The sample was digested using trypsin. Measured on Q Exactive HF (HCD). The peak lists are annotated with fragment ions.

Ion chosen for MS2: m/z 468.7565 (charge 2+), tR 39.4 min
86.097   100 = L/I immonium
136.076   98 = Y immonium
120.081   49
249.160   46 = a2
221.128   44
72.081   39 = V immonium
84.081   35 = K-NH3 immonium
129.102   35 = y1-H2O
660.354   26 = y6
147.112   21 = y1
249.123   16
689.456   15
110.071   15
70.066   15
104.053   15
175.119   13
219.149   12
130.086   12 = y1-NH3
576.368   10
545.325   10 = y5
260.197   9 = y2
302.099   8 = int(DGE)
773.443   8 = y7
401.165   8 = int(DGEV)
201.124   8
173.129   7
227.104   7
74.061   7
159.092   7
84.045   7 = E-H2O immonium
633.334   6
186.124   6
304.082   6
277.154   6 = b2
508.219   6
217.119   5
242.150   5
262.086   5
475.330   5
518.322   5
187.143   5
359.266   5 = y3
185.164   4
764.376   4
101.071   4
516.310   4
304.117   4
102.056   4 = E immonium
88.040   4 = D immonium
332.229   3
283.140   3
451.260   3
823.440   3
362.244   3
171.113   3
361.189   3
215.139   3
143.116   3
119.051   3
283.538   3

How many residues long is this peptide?
8 residues long.

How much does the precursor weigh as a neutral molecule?
First m/z − 1.00728, then × 2: 935.498 Da.

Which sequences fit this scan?
YLDGEVLK
Certainty: high, 99%
Alternatives: nothing close
Probably co-isolated: FVNM[+15.9949]MMWDGKK (3+, m/z 468.21): y3 332.229, b3 361.189, b4 508.219, y5 633.334, y6 764.376